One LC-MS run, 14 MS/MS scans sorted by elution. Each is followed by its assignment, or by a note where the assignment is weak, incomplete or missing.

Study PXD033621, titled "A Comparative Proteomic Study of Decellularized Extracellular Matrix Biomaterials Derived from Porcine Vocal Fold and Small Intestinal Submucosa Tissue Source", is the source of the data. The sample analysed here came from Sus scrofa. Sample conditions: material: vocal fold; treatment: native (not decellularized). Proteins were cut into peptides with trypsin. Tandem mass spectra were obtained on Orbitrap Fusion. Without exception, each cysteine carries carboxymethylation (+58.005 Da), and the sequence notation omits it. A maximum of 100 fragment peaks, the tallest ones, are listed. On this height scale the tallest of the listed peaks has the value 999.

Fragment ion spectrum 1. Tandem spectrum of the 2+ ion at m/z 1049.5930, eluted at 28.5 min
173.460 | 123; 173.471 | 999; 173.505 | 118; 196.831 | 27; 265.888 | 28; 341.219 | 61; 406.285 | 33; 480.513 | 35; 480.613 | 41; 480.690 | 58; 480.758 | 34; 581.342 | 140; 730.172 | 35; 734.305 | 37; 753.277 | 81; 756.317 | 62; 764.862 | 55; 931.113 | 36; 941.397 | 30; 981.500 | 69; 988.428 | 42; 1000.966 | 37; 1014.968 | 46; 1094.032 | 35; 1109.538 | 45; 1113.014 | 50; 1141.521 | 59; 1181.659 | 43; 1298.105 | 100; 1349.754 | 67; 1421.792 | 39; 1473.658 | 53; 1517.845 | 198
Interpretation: KPAAAAAPAPAPAPAPAPAPAPPK (low)
Measured neutral mass: 2097.171 Da
Peak assignments:
y17: 1517.845
b7: 581.342
y15: 1349.754
y3: 341.219
y13: 1181.659
b17: 1421.792

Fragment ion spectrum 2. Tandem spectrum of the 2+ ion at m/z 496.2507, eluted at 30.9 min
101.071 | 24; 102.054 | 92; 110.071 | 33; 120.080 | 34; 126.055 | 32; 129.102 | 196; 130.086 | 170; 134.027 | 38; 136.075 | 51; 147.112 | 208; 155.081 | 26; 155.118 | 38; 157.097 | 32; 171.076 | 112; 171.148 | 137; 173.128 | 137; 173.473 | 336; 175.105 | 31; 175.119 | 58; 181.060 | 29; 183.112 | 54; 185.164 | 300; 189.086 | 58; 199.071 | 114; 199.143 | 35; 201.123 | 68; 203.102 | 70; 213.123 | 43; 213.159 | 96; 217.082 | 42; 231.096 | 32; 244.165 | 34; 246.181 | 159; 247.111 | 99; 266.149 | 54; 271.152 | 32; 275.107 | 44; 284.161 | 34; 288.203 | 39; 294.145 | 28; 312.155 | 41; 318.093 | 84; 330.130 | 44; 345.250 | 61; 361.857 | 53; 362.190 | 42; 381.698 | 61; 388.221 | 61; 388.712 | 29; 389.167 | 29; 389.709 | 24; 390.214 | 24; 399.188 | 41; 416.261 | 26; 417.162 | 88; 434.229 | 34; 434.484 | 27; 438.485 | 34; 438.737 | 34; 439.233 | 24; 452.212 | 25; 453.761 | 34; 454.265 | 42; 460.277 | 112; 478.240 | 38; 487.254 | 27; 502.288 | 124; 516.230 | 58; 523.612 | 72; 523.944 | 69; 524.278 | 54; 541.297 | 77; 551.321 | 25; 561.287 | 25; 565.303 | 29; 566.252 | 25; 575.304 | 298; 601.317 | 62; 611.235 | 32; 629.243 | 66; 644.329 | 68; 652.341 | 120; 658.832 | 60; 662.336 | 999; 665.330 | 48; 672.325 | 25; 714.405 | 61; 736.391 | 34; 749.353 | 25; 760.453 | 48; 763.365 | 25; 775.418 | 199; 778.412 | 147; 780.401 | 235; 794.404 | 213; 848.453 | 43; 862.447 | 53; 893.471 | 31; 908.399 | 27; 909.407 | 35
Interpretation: ESLSDDVVK (high)
Measured neutral mass: 990.487 Da
Peak assignments:
y6: 662.336
y5: 575.304
y1: 147.112
y7: 775.418
y1-H2O: 129.102
y1-NH3: 130.086
y2: 246.181
b2-H2O: 199.071
y4: 460.277
a1: 102.054
SDDV internal: 417.162
SDD internal: 318.093
y6-H2O: 644.329
b6-H2O: 629.243
y3: 345.250
a2: 189.086
y8: 862.447
DDV internal: 330.130
b2: 217.082
b3-H2O: 312.155
b4-H2O: 399.188

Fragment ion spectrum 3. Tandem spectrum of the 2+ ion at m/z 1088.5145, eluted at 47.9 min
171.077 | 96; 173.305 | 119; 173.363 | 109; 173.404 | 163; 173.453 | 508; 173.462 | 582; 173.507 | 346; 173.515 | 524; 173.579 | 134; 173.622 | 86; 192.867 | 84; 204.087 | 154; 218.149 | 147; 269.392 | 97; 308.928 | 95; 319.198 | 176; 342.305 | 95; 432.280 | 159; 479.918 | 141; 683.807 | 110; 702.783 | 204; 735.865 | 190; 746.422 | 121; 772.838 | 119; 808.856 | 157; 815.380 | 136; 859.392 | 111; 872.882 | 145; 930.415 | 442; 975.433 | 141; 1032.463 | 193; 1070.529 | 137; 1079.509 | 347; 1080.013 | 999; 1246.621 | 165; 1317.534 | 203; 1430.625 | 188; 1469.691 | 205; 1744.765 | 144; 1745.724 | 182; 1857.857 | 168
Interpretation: EVTERAEDEEEINAELTAK (fairly high)
Measured neutral mass: 2175.014 Da
Peak assignments:
p-NH3^2: 1080.013
b8: 930.415
p-H2O^2: 1079.509
b11: 1317.534
b12: 1430.625
y3: 319.198
b16: 1857.857
y11: 1246.621
y4: 432.280
y2: 218.149
b15^2: 872.882
b15: 1744.765
b7: 815.380
b13^2: 772.838

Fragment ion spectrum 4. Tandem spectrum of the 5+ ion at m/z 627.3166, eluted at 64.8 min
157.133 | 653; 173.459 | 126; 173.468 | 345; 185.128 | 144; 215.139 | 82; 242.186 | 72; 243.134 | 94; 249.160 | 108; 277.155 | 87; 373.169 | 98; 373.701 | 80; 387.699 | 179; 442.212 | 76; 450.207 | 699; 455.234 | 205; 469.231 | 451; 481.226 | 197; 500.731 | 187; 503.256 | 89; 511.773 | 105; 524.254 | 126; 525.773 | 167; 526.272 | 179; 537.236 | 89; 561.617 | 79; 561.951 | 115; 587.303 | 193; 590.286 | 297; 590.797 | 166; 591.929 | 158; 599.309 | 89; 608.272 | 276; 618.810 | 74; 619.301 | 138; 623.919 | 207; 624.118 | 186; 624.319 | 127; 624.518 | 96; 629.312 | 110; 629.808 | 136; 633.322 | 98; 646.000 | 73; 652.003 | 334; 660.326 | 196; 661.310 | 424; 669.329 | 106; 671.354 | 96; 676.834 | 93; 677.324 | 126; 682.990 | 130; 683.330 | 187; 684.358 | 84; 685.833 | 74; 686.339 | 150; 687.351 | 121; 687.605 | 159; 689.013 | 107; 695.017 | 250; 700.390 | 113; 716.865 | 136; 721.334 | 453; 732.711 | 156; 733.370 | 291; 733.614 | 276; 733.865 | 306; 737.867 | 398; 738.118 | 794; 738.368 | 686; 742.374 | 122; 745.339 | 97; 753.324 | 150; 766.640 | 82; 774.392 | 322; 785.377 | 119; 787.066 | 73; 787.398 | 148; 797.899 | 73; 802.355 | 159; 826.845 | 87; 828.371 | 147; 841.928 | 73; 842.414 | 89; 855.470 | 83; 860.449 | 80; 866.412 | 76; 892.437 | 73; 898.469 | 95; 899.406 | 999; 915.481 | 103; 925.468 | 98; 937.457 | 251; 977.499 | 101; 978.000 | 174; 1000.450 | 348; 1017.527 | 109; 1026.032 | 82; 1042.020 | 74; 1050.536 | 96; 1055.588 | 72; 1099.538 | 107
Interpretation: ALSDHHIYLEGTLLKPNMVTPGHACTQK (high)
Measured neutral mass: 3131.547 Da
Peak assignments:
y8: 899.406
y8^2: 450.207
a2: 157.133
y13^2: 721.334
b8^2: 469.231
b6: 661.310
y9: 1000.450
y18^3: 652.003
b7: 774.392
y5: 608.272
b8: 937.457
y19^3: 695.017
p-NH3^5: 623.919
y13^3: 481.226
b12-H2O^2: 660.326
y9^2: 500.731
p-NH3^5 iso1: 624.118
b7^2: 387.699
b9^2 iso1: 526.272
y18^2 iso1: 978.000
b9^2: 525.773
y7: 802.355
y20^3: 732.711
y21^3 iso1: 787.398
b2: 185.128
b13-H2O^2: 716.865
p-NH3^5 iso2: 624.319
b5: 524.254
y14^2: 785.377
y15^3 iso1: 561.951
b18^2: 1017.527
IY-CO internal: 249.160
b12^2: 669.329
y18^2: 977.499
y6^2: 373.169
y6: 745.339
p-NH3^5 iso3: 624.518
b9: 1050.536
y16^2: 898.469
LE internal: 243.134
y16^3: 599.309
y4: 537.236
IY internal: 277.155
TL internal: 215.139
y15^3: 561.617
PNMV internal: 442.212
y19^2: 1042.020
b11^2: 618.810
y15^2: 841.928
y21^3: 787.066
LK internal: 242.186

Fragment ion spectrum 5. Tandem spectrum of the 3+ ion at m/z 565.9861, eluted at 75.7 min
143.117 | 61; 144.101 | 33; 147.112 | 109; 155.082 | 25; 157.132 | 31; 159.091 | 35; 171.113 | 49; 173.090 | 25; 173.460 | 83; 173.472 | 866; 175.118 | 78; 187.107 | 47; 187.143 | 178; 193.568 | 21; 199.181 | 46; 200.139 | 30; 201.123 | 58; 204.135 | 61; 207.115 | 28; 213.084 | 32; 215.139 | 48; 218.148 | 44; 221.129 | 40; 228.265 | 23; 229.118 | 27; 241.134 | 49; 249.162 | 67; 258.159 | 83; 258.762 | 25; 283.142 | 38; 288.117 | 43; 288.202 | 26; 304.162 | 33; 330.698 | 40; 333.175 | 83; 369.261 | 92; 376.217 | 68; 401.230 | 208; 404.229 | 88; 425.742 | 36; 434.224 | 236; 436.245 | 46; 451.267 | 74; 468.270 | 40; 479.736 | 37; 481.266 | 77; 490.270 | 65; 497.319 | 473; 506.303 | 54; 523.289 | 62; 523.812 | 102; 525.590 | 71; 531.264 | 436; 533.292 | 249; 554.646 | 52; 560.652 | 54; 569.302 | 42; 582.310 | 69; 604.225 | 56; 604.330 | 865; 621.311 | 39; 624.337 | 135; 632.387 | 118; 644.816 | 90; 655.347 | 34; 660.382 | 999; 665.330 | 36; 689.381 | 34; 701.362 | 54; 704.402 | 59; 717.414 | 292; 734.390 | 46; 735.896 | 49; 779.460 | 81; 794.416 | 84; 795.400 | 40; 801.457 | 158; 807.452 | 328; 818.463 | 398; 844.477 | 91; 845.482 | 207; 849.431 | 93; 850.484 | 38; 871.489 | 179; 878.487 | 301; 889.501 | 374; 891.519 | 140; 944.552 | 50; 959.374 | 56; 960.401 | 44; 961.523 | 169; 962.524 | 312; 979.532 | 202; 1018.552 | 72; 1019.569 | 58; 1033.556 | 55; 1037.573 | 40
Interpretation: RVIQYFATIAVTGEK (high)
Measured neutral mass: 1694.936 Da
Peak assignments:
b5: 660.382
y6: 604.330
b4: 497.319
y8: 818.463
y9: 889.501
b6: 807.452
b7: 878.487
y7: 717.414
y5: 533.292
y4: 434.224
b8: 979.532
y9-H2O: 871.489
TI-CO internal: 187.143
b8-H2O: 961.523
a5: 632.387
y1: 147.112
b3: 369.261
b6^2: 404.229
y3: 333.175
a6: 779.460
b8-H2O^2: 481.266
y10-H2O: 1018.552
b4^2: 249.162
b8^2: 490.270
AV-CO internal: 143.117
VT internal: 201.123
AV internal: 171.113
TI internal: 215.139
y9-H2O^2: 436.245
TGE internal: 288.117
b5^2: 330.698
y12-H2O^2: 655.347
AT internal: 173.090
AT-H2O internal: 155.082

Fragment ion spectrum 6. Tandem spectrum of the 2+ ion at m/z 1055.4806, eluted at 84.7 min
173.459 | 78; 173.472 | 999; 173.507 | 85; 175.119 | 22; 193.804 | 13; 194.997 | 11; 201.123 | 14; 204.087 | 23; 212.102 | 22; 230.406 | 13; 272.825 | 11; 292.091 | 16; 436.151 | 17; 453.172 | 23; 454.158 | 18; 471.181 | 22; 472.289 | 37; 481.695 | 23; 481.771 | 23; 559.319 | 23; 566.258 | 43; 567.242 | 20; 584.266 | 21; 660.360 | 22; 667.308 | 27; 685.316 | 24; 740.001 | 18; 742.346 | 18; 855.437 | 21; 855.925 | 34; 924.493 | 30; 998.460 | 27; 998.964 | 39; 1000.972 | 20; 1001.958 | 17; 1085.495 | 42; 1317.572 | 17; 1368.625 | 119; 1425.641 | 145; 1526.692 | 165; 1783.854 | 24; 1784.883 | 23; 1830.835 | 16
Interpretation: NPDGSITGPWCYTTSPTVR (high)
Measured neutral mass: 2108.947 Da
Peak assignments:
y13: 1526.692
y12: 1425.641
y11: 1368.625
b6-H2O: 566.258
y9: 1085.495
y18^2 iso1: 998.964
y4: 472.289
y8: 924.493
b7-H2O: 667.308
y18^2: 998.460
b7: 685.316
y16: 1783.854
y5: 559.319
b5-H2O: 453.172
y1: 175.119
b5: 471.181
b2: 212.102
y6: 660.360
b6: 584.266
b6-NH3: 567.242
b8: 742.346
b5-NH3: 454.158

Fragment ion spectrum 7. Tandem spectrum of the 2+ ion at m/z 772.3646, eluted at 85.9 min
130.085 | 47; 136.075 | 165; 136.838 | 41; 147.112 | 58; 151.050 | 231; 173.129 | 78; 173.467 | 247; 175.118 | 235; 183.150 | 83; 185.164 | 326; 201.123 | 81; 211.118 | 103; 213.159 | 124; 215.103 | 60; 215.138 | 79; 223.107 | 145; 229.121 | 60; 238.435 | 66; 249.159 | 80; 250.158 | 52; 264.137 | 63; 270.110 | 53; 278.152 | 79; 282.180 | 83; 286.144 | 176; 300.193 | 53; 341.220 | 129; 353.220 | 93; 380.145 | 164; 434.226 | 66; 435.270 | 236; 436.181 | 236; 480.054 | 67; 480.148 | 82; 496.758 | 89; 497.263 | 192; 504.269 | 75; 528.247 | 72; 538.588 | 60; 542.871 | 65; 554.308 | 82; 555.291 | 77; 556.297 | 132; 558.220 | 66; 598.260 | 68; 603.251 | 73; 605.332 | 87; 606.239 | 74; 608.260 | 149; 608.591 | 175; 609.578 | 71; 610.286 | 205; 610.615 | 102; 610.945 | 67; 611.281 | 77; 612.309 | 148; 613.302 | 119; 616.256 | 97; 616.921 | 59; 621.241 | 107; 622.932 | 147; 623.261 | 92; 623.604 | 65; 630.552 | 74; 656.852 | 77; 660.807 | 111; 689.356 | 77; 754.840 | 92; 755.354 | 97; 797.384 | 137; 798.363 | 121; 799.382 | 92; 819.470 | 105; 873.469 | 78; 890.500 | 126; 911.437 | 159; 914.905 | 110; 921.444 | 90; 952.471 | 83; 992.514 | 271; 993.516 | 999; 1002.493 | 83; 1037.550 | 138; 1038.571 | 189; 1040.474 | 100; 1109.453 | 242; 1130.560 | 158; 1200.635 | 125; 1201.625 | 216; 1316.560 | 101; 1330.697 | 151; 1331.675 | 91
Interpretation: ARFEELCSDLFR (fairly high)
Measured neutral mass: 1542.715 Da
Peak assignments:
b9: 1109.453
y3: 435.270
y1: 175.118
y7: 911.437
b2-NH3: 211.118
y10: 1316.560
y8: 1040.474
b10-NH3^2: 603.251

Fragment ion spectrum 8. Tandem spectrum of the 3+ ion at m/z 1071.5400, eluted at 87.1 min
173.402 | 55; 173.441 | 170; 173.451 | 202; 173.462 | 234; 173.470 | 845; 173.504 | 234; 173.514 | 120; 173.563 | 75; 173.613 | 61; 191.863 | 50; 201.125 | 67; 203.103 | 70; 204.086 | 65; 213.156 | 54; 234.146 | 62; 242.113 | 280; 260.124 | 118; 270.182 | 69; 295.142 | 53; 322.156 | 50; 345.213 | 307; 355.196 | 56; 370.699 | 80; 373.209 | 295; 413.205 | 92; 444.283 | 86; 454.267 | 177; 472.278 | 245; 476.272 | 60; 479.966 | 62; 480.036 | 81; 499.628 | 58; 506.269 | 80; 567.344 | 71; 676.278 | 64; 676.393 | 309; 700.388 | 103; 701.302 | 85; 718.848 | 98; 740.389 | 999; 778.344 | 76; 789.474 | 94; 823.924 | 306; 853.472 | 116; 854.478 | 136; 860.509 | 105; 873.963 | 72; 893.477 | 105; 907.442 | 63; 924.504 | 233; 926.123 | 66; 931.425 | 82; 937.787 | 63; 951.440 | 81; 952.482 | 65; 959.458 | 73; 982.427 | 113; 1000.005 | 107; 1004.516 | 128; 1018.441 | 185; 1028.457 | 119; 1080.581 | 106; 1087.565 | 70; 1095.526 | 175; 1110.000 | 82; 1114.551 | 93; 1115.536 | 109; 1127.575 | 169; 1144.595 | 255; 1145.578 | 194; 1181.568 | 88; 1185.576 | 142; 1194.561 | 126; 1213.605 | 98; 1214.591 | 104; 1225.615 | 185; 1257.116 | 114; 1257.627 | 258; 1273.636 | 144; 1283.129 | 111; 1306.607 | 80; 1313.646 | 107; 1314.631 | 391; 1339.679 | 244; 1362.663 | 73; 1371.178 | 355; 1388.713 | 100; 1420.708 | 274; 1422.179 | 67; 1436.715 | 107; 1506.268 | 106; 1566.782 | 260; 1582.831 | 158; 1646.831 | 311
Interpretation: TTGIVLDSGDGVTHNVPIYEGYALPHAIM(+15.99)R (high)
Measured neutral mass: 3211.598 Da
Peak assignments:
y6: 740.389
y24^2: 1314.631
y25^2: 1371.178
y14: 1646.831
y6-CH4SO: 676.393
a4: 345.213
y14^2: 823.924
b4: 373.209
b3-H2O: 242.113
y26^2: 1420.708
b16: 1566.782
y23^2 iso1: 1257.627
y10: 1144.595
b5: 472.278
y8: 924.504
b5-H2O: 454.267
y20^2: 1127.575
y14-CH4SO: 1582.831
y11: 1273.636
b3: 260.124
y7: 853.472
y23^2: 1257.116
y12: 1436.715
y8-CH4SO: 860.509
b7: 700.388
y26-CH4SO^2: 1388.713
y12^2: 718.848
y22^2: 1213.605
y7-CH4SO: 789.474
a5: 444.283
y4: 506.269
y6^2: 370.699
y25-NH3^2: 1362.663
b10: 959.458
b6-H2O: 567.344
b2: 203.103
y9: 1087.565
GIV internal: 270.182
VT internal: 201.125
b4-H2O: 355.196
y2: 322.156

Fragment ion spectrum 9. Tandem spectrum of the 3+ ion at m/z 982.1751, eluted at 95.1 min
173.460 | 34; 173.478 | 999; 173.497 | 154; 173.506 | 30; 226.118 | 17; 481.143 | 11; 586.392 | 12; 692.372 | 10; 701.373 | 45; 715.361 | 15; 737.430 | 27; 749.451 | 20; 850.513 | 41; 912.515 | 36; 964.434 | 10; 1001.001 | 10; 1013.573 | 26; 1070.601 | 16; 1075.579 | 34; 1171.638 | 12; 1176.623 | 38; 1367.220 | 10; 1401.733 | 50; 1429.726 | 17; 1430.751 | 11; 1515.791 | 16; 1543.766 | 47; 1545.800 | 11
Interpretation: LRPVAAEIYGTEENPQTYYYAVAVVK (fairly high)
Measured neutral mass: 2943.503 Da
Peak assignments:
y12: 1401.733
b14: 1543.766
y12^2: 701.373
b8: 850.513
y10: 1176.623
y8: 912.515
y9: 1075.579
b7: 737.430
b9: 1013.573
y7: 749.451
b13: 1429.726
b10: 1070.601
y13: 1515.791
b13^2: 715.361
y6: 586.392
b11: 1171.638
y12-H2O^2: 692.372

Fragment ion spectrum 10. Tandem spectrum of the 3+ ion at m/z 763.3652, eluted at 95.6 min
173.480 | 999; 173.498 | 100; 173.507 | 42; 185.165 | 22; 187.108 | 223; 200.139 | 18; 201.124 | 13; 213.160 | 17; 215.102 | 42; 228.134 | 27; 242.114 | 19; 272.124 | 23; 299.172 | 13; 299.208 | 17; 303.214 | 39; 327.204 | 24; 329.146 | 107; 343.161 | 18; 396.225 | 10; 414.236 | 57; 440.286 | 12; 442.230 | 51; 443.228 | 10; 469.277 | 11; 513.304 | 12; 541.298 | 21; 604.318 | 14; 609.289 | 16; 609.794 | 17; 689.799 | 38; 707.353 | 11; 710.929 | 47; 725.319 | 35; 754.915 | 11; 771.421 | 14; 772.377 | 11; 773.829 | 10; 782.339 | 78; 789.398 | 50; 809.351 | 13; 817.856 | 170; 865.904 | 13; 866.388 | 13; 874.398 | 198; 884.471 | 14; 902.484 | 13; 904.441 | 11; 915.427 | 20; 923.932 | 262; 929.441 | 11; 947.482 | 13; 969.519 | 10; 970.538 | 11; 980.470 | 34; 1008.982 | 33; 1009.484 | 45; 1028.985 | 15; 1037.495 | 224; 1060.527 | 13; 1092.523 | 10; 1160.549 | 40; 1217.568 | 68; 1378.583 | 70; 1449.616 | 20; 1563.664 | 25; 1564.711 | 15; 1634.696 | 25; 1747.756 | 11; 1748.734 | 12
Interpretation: DVGGIVLANACGPCIGQWDRK (high)
Measured neutral mass: 2287.074 Da
Peak assignments:
y16^2: 923.932
y19^2: 1037.495
a2: 187.108
y15^2: 874.398
y14^2: 817.856
b4: 329.146
y13^2: 782.339
y11: 1378.583
y10: 1217.568
a5: 414.236
b5: 442.230
y6: 789.398
y18^2 iso1: 1009.484
b2: 215.102
y9: 1160.549
y2: 303.214
y11^2: 689.799
y12^2: 725.319
y17^2: 980.470
y18^2: 1008.982
GGI internal: 228.134
y13: 1563.664
y14: 1634.696
VGGI internal: 327.204
b3: 272.124
IV-CO internal: 185.165
b6: 541.298
y12: 1449.616
y16-NH3^2: 915.427
IV internal: 213.160
y10^2 iso1: 609.794
y10^2: 609.289
y19-NH3^2: 1028.985
y7-H2O: 884.471
y4: 604.318
LAN internal: 299.172
y14-NH3^2: 809.351
y7: 902.484
a6: 513.304
y6-NH3: 772.377
y13-NH3^2: 773.829
y7-NH3^2: 443.228

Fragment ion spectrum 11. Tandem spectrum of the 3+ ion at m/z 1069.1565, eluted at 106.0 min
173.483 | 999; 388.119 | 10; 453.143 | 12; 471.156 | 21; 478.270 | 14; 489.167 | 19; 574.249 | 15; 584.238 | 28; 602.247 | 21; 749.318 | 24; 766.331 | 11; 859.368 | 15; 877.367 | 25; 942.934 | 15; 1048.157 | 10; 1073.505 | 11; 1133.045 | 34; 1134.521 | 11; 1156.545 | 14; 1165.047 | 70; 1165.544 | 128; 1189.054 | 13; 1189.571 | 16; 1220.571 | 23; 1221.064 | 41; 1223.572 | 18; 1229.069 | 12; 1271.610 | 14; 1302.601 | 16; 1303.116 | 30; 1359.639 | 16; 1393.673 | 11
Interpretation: CPETLFQPSFIGM(+15.99)ESAGIHETTYNSIMK (fairly high)
Measured neutral mass: 3204.448 Da
Peak assignments:
y21^2 iso1: 1165.544
y21^2: 1165.047
y22-NH3^2 iso1: 1221.064
y21-CH4SO^2: 1133.045
b5-H2O: 584.238
b7: 877.367
b6: 749.318
y22-NH3^2: 1220.571
b4-H2O: 471.156
b5: 602.247
b4: 489.167
y10: 1223.572
y23^2: 1302.601
b7-H2O: 859.368
y17^2: 942.934
y21-NH3^2: 1156.545
y4: 478.270
y22^2: 1229.069
y12: 1393.673
b3: 388.119

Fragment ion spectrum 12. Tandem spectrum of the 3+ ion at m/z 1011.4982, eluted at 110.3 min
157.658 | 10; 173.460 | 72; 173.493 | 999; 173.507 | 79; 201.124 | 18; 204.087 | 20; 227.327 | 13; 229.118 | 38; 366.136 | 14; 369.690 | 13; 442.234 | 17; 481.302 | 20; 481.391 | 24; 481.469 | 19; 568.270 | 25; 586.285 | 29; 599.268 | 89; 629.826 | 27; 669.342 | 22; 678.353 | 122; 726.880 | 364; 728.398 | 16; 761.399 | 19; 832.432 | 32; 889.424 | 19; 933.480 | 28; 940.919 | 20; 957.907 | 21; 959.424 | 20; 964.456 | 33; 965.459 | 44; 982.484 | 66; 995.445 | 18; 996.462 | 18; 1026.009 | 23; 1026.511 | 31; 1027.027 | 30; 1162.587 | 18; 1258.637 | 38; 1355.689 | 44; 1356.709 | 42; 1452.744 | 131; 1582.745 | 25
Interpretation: ELQNTPDAIPESGVEPPPLDTAWVEATR (fairly high)
Measured neutral mass: 3031.473 Da
Peak assignments:
y13^2: 726.880
y13: 1452.744
y12^2: 678.353
PESGVE internal: 599.268
b9: 982.484
y12: 1355.689
b9-NH3: 965.459
y11: 1258.637
y7: 832.432
y19^2 iso1: 1026.511
b5: 586.285
y8: 933.480
y11^2: 629.826
b5-H2O: 568.270
y19^2: 1026.009
y12-H2O^2: 669.342
y6: 761.399

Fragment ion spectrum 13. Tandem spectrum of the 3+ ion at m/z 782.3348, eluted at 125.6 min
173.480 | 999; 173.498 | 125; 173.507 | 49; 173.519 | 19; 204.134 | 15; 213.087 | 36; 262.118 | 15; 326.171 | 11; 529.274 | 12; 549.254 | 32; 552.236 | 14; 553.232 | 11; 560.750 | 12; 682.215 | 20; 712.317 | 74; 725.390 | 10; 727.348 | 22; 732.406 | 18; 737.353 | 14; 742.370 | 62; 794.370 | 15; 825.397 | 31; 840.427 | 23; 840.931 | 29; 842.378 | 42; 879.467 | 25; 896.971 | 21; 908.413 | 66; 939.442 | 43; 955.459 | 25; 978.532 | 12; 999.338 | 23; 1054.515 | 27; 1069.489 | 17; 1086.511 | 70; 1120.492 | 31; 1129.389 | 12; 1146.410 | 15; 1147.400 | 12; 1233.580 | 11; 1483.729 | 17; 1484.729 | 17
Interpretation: CNENYTTDFIFNLYSEEGK (high)
Measured neutral mass: 2343.983 Da
Peak assignments:
y6: 712.317
y9: 1086.511
y8: 939.442
y5: 549.254
y7: 825.397
b8: 999.338
b5: 682.215
y9-NH3: 1069.489
b9: 1146.410
y2: 204.134
b9-NH3: 1129.389

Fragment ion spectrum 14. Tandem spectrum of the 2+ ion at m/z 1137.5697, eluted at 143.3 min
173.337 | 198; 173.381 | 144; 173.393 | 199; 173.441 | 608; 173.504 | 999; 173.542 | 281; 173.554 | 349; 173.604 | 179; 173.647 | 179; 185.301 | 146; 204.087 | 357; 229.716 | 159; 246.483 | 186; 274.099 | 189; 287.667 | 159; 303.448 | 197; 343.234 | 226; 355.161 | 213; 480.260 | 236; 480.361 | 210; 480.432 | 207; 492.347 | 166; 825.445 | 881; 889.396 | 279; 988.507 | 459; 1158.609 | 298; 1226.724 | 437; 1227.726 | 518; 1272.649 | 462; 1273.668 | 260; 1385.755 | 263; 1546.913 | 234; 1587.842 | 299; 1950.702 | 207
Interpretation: DGTVLCELINGLYPEGQAPVK (fairly high)
Measured neutral mass: 2273.125 Da
Peak assignments:
y8: 825.445
y12: 1272.649
y9: 988.507
y11: 1158.609
b8: 889.396
y13: 1385.755
y3: 343.234
b4-H2O: 355.161
b3: 274.099